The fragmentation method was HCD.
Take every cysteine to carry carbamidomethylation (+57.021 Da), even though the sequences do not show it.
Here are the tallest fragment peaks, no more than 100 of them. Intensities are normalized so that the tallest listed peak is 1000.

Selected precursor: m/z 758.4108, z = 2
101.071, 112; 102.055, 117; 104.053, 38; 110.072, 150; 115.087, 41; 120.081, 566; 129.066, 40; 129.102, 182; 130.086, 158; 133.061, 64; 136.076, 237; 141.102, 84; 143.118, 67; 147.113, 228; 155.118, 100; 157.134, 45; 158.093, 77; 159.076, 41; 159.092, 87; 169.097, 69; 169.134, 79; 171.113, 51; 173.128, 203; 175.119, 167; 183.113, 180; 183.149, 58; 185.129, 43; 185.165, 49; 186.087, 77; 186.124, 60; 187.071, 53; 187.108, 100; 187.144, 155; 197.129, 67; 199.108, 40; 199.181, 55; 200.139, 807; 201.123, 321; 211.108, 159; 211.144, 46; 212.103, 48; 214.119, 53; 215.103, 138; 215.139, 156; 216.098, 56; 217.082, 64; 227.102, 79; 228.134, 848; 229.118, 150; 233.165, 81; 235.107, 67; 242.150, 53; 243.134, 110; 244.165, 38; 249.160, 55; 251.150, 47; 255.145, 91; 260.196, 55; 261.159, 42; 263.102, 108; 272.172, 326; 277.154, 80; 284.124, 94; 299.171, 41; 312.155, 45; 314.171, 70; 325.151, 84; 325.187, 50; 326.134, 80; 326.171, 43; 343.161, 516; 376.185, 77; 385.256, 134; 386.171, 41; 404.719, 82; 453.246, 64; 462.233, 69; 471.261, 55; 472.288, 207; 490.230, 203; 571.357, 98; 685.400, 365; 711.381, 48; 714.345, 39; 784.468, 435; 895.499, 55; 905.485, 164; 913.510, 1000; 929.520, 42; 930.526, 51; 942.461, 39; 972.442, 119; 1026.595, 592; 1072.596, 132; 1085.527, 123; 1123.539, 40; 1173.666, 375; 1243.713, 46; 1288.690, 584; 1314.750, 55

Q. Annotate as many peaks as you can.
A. y_1 = 175.119, y_2 = 272.172, y_3 = 385.256, y_4 = 472.288, y_5 = 571.357, y_6 = 685.400, y_7 = 784.468, y_8 = 913.510, y_9 = 1026.595, y_10 = 1173.666, y_11 = 1288.690, b_2 = 228.134, b_3 = 343.161, b_4 = 490.230, y_1-NH3 = 158.093, y_2-NH3 = 255.145, y_8-H2O = 895.499, b_2-NH3 = 211.108, b_3-H2O = 325.151, b_3-NH3 = 326.134, b_6-H2O = 714.345, a_2 = 200.139, a_4 = 462.233, VS-H2O internal = 169.097, SL-CO internal = 173.128, SL-H2O internal = 183.113, LP-CO internal = 183.149, VN-CO internal = 186.124, VS internal = 187.108, SL internal = 201.123, LP internal = 211.144, VN internal = 214.119, IE-CO internal = 215.139, LD internal = 229.118, FI-CO internal = 233.165, DF-CO internal = 235.107, IE internal = 243.134, FI internal = 261.159, DF internal = 263.102, LDF internal = 376.185, immonium E = 102.055, immonium F = 120.081

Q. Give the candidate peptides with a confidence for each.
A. NLDFIEVNVSLPR (99%)

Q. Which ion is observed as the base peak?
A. mz=913.510; ion=y_8; description=the last 8 residues (EVNVSLPR), charge 1+

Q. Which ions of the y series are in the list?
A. y1, y2, y3, y4, y5, y6, y7, y8, y9, y10 and y11.